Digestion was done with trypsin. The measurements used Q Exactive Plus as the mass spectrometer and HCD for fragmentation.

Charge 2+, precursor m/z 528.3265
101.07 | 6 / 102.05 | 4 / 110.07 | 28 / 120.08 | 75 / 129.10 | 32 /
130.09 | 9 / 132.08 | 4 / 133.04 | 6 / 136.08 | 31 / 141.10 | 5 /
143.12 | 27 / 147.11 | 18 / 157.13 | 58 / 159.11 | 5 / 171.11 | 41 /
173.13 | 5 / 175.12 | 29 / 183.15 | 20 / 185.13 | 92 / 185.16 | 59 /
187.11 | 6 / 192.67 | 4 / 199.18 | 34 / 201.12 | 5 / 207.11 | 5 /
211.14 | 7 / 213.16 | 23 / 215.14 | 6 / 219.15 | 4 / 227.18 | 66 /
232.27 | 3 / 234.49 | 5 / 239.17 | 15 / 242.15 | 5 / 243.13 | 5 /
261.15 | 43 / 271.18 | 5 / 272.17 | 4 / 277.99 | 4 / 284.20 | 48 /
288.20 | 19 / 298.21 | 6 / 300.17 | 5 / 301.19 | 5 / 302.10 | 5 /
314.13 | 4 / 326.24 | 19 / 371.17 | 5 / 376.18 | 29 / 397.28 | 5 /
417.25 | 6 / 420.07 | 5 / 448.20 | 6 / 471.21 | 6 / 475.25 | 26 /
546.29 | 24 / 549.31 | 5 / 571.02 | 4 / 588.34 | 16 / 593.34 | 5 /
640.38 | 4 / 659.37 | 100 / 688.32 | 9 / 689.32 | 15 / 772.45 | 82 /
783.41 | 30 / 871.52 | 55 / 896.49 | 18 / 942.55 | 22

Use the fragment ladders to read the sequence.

The precursor ion (m/z 528.3265, charge 2+) has a neutral mass of 1054.638 Da.

From the C-terminus, the y series, with water plus one proton (19.018) as its origin:
y1 175.12: +156.10 = R
y2 288.20: +113.08 = L/I
y3 417.25: +129.05 = E
y4 546.29: +129.04 = E
y5 659.37: +113.08 = L/I
y6 772.45: +113.08 = L/I
y7 871.52: +99.07 = V
y8 942.55: +71.03 = A
The gap from the last y ion to the whole peptide (MH+) is 113.10, which corresponds to L/I

b ions in order from the N-terminus, measured from a proton (1.007):
b2 185.13: +184.12 = a gap that may be A + L/I (this step gives no order)
b3 284.20: +99.07 = V
b4 397.28: +113.08 = L/I

The matching sequence is LAVILEELR, which has a calculated mass of 1054.639 Da. The ladders do not distinguish L from I.

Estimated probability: 99%
Peaks accounted for:
- y1, 175.12
- y2, 288.20
- y3, 417.25
- y4, 546.29
- y5, 659.37
- y6, 772.45
- y7, 871.52
- y8, 942.55
- b2, 185.13
- b3, 284.20
- b4, 397.28
- y2-NH3, 271.18
- a2, 157.13
- internal VIL, 326.24
- E immonium, 102.05